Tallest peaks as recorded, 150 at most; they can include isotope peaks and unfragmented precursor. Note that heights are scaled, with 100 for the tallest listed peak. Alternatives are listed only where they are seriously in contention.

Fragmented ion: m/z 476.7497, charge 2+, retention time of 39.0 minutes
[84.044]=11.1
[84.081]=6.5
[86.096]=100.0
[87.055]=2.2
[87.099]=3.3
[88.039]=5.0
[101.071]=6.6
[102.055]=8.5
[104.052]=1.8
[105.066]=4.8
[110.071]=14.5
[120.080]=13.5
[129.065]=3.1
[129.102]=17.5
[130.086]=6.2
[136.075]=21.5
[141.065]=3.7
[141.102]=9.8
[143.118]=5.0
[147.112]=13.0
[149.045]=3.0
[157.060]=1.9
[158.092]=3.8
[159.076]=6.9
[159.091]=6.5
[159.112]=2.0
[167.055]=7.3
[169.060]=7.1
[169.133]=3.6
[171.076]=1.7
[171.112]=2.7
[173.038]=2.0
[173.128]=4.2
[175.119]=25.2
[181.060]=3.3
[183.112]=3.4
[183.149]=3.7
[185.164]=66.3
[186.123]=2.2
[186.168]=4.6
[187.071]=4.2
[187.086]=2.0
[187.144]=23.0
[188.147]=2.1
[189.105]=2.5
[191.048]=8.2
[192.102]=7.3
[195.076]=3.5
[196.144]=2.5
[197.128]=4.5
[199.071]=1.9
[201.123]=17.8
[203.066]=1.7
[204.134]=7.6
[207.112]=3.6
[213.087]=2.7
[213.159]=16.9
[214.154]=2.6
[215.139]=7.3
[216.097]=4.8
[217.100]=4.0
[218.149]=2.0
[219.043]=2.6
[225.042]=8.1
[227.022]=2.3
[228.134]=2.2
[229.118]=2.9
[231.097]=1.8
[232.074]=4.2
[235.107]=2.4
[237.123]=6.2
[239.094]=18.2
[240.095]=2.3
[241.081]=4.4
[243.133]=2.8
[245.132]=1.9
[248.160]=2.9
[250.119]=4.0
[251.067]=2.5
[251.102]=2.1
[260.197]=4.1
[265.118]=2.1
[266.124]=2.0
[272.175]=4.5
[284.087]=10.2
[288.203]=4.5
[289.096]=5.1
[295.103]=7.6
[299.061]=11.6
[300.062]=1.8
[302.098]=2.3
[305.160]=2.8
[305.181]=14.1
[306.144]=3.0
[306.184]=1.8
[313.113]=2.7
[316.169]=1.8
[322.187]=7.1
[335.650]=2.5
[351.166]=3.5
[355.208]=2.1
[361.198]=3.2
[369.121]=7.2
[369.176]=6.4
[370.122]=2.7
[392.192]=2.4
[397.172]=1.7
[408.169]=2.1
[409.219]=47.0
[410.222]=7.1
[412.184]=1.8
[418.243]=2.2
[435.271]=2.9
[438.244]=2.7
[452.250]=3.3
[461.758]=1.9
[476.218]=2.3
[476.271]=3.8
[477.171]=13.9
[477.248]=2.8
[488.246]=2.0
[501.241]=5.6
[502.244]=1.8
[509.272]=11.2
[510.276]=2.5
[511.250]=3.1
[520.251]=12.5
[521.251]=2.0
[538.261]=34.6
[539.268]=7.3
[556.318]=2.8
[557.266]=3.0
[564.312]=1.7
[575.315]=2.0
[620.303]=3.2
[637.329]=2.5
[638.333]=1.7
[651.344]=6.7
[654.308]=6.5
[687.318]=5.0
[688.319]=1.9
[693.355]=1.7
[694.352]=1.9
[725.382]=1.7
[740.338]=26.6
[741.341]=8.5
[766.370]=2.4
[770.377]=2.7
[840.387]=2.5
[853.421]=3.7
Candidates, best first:
1) VLCQGFTGK: high
Modifications: none
Molecular formula: C42H69N11O12S
Monoisotopic mass: 951.4848 Da
Neutral mass: 951.485 Da
Residues the ladder does not order: none
Annotated peaks:
m/z 84.044: imm Q-NH3
m/z 84.081: imm K-NH3
m/z 86.096: imm L/I
m/z 87.099: imm L/I 13C
m/z 101.071: imm Q
m/z 120.080: imm F
m/z 129.102: y1-H2O
m/z 130.086: y1-NH3
m/z 147.112: y1
m/z 185.164: a2
m/z 186.123: y2-H2O
m/z 186.168: a2 13C
m/z 204.134: y2
m/z 213.159: b2
m/z 289.096: int CQG
m/z 305.181: y3
m/z 306.144: int GFT
m/z 306.184: y3 13C
m/z 316.169: b3
m/z 452.250: y4
m/z 509.272: y5
m/z 510.276: y5 13C
m/z 620.303: y6-NH3
m/z 637.329: y6
m/z 638.333: y6 13C
m/z 740.338: y7
m/z 741.341: y7 13C
m/z 853.421: y8

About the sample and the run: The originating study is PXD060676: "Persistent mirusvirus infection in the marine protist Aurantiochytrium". Sample details: organism: Aurantiochytrium limacinum; strain: ATCC MYA-1381. The proteins were cleaved with trypsin. The instrument was Orbitrap Fusion Lumos, and the fragmentation method was HCD.